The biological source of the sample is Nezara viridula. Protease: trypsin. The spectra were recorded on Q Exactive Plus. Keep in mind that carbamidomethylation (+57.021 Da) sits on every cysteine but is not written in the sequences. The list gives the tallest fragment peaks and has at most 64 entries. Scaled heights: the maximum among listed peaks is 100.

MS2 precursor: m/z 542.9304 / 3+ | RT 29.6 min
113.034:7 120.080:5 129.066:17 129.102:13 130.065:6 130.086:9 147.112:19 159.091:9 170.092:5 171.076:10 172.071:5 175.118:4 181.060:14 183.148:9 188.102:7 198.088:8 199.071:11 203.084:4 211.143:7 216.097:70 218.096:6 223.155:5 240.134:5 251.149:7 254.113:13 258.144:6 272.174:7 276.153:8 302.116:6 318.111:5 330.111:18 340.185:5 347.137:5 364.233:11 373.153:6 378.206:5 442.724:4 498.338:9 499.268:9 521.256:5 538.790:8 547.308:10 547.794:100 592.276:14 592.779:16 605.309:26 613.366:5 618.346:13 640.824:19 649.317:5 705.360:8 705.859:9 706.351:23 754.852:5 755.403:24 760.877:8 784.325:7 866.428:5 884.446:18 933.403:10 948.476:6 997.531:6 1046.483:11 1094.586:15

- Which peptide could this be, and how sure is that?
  {"TNMADPLEHATGLEK": "almost certain"}

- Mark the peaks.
  129.102 is y1-H2O | 130.086 is y1-NH3 | 147.112 is y1 | 183.148 is PL-CO internal | 188.102 is a2 | 198.088 is b2-H2O | 199.071 is b2-NH3 | 203.084 is MA internal | 211.143 is PL internal | 216.097 is b2 | 258.144 is y2-H2O | 276.153 is y2 | 318.111 is MAD internal | 330.111 is b3-NH3 | 340.185 is PLE internal | 347.137 is b3 | 378.206 is y7^2+ | 442.724 is y8^2+ | 499.268 is y9^2+ | 538.790 is y10-H2O^2+ | 547.308 is y5 | 547.794 is y10^2+ | 605.309 is y11^2+ | 618.346 is y6 | 640.824 is y12^2+ | 706.351 is y13^2+ | 754.852 is y14-NH3^2+ | 755.403 is y7 | 866.428 is y8-H2O | 884.446 is y8 | 997.531 is y9 | 1094.586 is y10

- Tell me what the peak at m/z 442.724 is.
  The ion at m/z 442.724 is y8^2+, corresponding to the last 8 residues (EHATGLEK), charge 2+.

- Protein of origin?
  Uncharacterized protein (NEZAVI_LOCUS4012, A0A9P0EAY0), residues 23 to 37.

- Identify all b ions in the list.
  b2 and b3.

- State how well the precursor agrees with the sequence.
  The expected m/z is 542.9313, making the error -1.6 ppm.